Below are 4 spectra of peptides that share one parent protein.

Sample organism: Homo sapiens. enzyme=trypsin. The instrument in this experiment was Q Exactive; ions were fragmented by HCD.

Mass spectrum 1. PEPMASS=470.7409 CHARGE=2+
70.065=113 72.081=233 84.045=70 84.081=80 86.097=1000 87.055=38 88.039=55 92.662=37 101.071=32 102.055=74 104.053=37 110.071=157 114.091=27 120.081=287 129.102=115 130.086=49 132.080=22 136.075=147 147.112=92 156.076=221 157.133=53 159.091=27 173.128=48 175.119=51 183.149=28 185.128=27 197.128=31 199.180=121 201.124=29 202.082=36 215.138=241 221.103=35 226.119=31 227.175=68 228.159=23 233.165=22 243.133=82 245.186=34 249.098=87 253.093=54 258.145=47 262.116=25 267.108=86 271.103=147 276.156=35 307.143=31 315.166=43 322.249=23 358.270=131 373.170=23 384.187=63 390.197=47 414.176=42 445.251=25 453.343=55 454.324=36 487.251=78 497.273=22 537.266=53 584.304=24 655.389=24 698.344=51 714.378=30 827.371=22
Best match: LENSLLDH, 0.99
Matched peaks: 84.05 imm E-H2O; 86.10 imm L/I; 87.06 imm N; 88.04 imm D; 102.06 imm E; 110.07 imm H; 156.08 y1; 215.14 a2; 243.13 b2; 253.09 y2-H2O; 271.10 y2; 315.17 int. NSL; 384.19 y3; 497.27 y4; 584.30 y5; 698.34 y6

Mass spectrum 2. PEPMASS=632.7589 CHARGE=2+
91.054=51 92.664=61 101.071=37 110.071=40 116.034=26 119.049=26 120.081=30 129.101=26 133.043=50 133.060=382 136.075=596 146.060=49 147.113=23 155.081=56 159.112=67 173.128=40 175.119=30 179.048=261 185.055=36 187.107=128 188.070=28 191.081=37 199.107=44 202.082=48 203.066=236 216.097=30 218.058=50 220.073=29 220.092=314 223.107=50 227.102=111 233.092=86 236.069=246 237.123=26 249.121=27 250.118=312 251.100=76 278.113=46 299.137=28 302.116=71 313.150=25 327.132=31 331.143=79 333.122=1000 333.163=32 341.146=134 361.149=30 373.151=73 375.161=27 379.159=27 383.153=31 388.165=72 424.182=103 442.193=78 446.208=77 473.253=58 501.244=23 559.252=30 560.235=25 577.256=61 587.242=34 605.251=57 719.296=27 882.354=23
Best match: NYPENTYYSN, 0.95
Matched peaks: 116.03 y1-NH3; 133.06 y1; 136.08 imm Y; 202.08 y2-H2O; 203.07 y2-NH3; 220.09 y2; 250.12 a2; 278.11 b2; 341.15 int. PEN; 361.15 int. NTY-H2O; 375.16 b3; 379.16 int. NTY; 383.15 y3; 442.19 int. PENT; 605.25 int. PENTY; 719.30 b6; 882.35 b7

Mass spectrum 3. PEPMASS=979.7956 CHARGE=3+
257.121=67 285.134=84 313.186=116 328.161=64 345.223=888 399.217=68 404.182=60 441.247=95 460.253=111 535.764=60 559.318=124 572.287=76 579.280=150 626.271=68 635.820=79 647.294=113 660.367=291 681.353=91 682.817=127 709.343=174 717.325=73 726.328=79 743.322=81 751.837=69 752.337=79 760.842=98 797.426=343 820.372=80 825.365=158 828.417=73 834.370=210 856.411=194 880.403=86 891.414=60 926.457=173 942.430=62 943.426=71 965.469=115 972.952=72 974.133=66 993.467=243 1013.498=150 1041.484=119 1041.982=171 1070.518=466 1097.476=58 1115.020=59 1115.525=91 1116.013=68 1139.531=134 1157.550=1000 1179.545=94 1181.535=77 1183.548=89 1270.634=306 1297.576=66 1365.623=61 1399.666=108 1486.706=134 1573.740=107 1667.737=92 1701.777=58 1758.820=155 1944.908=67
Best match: IAQQMHFHWGGASSEISGSEHTVDGIR, 0.99
Matched peaks: 285.13 int. HF; 313.19 b3; 328.16 int. AQQ; 345.22 y3; 399.22 y7++; 441.25 b4; 460.25 y4; 535.76 y10++; 559.32 y5; 572.29 b5; 579.28 y11++; 635.82 y12++; 647.29 b11++; 660.37 y6; 682.82 b12++; 709.34 b6; 717.33 b13-H2O++; 726.33 b13++; 760.84 b14-H2O++; 797.43 y7; 825.37 b15-H2O++; 828.42 a7; 834.37 b15++; 856.41 b7; 926.46 y8; 965.47 a8; 972.95 y19++; 993.47 b8; 1013.50 y9; 1041.48 y20++; 1041.98 y20++ isotope; 1070.52 y10; 1115.02 y21++; 1115.53 y21++ isotope; 1157.55 y11; 1179.55 b9; 1183.55 y22++; 1270.63 y12; 1399.67 y13; 1486.71 y14; 1573.74 y15; 1667.74 b15; 1701.78 y17; 1758.82 y18; 1944.91 y19

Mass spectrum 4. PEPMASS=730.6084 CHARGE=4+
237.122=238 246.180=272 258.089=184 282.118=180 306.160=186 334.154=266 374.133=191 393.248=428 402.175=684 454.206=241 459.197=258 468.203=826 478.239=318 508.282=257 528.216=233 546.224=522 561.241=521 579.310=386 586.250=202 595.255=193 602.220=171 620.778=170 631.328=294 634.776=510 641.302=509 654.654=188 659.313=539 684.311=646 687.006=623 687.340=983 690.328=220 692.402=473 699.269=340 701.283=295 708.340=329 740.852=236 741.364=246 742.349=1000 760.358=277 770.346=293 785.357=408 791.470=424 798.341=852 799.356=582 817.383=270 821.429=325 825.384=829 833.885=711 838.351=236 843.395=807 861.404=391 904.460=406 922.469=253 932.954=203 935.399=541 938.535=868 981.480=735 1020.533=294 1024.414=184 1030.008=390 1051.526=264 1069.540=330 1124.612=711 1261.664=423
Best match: TYHGSLTTPPC(+57.02)TENVHWFVLADFVK, 0.99
Matched peaks: 237.12 a2; 246.18 y2; 258.09 int. PC(+57.02); 282.12 int. HGS; 306.16 int. WF-CO; 334.15 int. WF; 393.25 y3; 402.18 b3; 459.20 b4; 508.28 y4; 528.22 b5-H2O; 546.22 b5; 579.31 y5; 602.22 int. PC(+57.02)TEN; 631.33 y10++; 641.30 b6-H2O; 654.65 y16+++; 659.31 b6; 687.01 y17+++; 687.34 y17+++ isotope; 692.40 y6; 699.27 int. PPC(+57.02)TEN; 742.35 b7-H2O; 760.36 b7; 791.47 y7; 843.40 b8-H2O; 861.40 b8; 932.95 y15++; 938.54 y8; 981.48 y16++; 1030.01 y17++; 1124.61 y9; 1261.66 y10

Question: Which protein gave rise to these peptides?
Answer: Carbonic anhydrase 6 (CA6, P23280).

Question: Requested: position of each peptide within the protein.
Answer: IAQQMHFHWGGASSEISGSEHTVDGIR (106-132), NYPENTYYSN (170-179), TYHGSLTTPPCTENVHWFVLADFVK (214-238), LENSLLDH (247-254).

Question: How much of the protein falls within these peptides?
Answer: 70 of 308 residues covered (23%).